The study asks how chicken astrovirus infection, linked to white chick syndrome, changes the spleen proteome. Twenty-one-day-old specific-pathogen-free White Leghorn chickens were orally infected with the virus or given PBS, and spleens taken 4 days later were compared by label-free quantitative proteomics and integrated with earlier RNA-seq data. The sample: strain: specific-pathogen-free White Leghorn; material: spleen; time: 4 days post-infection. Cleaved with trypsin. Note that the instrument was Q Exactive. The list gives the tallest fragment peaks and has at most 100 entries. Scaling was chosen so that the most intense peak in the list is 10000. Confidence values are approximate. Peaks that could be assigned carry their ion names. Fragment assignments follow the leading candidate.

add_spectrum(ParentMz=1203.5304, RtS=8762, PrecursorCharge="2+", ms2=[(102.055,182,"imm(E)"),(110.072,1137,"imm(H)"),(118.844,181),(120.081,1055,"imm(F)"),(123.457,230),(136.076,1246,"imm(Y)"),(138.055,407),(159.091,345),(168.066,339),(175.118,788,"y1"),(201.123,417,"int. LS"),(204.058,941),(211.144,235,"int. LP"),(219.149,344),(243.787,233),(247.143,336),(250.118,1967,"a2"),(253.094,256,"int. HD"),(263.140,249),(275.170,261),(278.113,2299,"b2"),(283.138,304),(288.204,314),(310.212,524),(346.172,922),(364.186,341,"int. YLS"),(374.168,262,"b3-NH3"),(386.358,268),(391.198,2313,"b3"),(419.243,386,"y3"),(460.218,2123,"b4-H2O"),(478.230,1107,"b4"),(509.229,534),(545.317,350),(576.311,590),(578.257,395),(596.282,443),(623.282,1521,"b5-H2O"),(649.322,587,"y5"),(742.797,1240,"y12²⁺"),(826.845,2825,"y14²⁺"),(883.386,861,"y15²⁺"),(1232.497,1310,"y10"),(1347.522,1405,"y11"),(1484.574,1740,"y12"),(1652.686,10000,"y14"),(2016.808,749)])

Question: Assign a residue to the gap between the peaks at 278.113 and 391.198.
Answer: Measured gap 113.085 versus residue mass 113.084: a match to leucine or isoleucine (L/I).

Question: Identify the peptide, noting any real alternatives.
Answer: NYLSYLPAHDC(mmts)SAFETEIMR, probability 0.99

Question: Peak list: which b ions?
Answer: b2, b3 and b4.